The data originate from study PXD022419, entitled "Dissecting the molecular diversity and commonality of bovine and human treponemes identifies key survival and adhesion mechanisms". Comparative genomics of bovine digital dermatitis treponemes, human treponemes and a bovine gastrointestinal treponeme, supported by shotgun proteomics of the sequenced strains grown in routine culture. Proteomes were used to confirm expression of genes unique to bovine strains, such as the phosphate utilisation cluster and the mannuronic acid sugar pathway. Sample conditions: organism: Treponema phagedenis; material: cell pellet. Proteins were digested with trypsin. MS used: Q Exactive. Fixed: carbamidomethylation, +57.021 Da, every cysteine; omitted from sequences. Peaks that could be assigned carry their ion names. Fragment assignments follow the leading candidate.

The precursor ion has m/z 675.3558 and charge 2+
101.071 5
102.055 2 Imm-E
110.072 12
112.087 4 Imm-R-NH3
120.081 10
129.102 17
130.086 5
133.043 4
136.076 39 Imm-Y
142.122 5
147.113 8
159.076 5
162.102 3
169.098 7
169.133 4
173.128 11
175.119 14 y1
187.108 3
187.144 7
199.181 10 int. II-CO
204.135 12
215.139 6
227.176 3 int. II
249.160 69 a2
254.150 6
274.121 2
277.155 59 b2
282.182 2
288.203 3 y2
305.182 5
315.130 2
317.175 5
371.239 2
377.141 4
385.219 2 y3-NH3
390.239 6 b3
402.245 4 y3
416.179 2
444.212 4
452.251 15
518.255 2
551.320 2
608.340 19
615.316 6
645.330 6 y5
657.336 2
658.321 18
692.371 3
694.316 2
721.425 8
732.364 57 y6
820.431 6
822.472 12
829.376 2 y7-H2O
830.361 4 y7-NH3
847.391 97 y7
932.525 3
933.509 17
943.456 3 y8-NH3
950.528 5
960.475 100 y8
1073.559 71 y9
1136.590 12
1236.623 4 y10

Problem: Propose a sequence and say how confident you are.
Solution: LYIIDSNENLR, probability 99%

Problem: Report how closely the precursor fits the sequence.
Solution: Error in ppm: -1.2 (calculated m/z 675.3566).

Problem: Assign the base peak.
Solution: The ion observed at m/z 960.475 is y8. It represents the last 8 residues (IDSNENLR), charge 1+.